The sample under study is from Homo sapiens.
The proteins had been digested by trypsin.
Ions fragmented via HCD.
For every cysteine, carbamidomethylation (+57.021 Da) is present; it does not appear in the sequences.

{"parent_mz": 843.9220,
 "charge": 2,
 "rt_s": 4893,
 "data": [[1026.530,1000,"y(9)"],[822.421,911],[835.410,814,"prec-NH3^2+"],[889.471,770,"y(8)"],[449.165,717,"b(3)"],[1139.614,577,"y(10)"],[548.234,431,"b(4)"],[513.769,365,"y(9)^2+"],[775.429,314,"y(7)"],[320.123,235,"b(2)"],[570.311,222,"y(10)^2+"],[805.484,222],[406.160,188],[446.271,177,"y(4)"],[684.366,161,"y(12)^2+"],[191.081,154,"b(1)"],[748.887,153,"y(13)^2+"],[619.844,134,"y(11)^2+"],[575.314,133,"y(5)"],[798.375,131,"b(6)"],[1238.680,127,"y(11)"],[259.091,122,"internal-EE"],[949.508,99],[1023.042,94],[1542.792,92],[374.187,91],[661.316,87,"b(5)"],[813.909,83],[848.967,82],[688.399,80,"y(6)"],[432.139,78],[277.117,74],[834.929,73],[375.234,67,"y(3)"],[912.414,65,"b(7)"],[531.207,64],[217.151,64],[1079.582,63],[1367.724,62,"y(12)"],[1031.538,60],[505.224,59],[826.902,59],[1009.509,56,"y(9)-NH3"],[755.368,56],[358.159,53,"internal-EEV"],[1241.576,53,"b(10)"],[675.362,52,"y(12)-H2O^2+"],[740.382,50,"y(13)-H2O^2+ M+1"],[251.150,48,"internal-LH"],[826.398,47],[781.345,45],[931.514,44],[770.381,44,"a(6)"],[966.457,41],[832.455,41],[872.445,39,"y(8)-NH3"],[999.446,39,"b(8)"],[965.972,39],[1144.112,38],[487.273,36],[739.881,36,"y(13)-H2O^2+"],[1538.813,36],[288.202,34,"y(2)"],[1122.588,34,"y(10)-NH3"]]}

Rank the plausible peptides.
* [Carbamyl]-FEEVLHNSIEASLR: 0.99

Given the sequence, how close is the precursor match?
Calc. m/z 843.9259, error -4.7 ppm.

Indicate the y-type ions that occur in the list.
y2, y3, y4, y5, y6, y7, y8, y9, y10, y11, y12 and y13.